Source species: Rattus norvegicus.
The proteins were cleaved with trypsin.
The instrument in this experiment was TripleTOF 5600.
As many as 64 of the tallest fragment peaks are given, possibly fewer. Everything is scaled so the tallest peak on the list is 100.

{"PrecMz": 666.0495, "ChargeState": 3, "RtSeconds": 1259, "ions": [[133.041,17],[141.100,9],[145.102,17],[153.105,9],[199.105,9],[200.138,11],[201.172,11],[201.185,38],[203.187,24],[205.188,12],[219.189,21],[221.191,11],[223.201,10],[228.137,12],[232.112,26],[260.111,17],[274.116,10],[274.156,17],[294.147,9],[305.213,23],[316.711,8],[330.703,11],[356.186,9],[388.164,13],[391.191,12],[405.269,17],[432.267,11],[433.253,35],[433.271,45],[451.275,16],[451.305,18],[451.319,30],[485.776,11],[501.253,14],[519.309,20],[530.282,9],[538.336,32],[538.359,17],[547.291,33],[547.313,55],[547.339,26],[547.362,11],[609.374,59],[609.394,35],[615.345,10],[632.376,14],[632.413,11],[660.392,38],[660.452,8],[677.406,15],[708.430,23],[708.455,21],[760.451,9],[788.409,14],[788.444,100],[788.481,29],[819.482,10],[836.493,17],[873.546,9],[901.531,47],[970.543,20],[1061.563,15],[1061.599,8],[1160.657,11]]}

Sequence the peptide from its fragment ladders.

With m/z 666.0495 and charge 3+, the precursor has a neutral mass of 1995.127 Da.

The y ions, taken from the C-terminus, build up from water plus a proton (19.018):
y1 451.319: +432.301 = K(+304.21)
y2 538.359: +87.040 = S
y3 609.394: +71.035 = A
y4 708.455: +99.061 = V
From the last y ion to the whole peptide (MH+): 1287.68 = an unresolved gap

Take a proton (1.007) as the start and read the b series from the N-terminus:
b1 433.271: +432.264 = Q with the terminal +304.21
b2 547.313: +114.042 = N
b3 660.392: +113.079 = L/I
b4 788.444: +128.052 = Q
b5 901.531: +113.087 = L/I
b6 1061.563: +160.032 = C(+57.02)

From b 1061.563, y 708.455 and the neutral mass: 227.12 = a gap that may be A + R, or L/I + N, or Q + V (this step gives no order)

From these steps alone: [iTRAQ8plex]-QNLQLC[Carbamidomethyl][227.12 Da]VASK[iTRAQ8plex]. Leu and Ile weigh the same, so both are written L.

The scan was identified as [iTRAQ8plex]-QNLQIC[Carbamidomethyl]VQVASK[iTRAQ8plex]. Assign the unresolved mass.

227.12 = VQ (calculated 227.127)
Whole peptide: calculated 1995.140 Da, measured 1995.127.

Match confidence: 99%
Fragment annotation: 305.213 = tag ion | 388.164 = int. C[Carbamidomethyl]VQ | 405.269 = a(1) | 433.271 = b(1) | 451.319 = y(1) | 530.282 = b(2)-NH3 | 538.359 = y(2) | 547.313 = b(2) | 609.394 = y(3) | 632.413 = a(3) | 660.392 = b(3) | 708.455 = y(4) | 788.444 = b(4) | 819.482 = y(5)-NH3 | 873.546 = a(5) | 901.531 = b(5) | 1061.563 = b(6) | 1160.657 = b(7)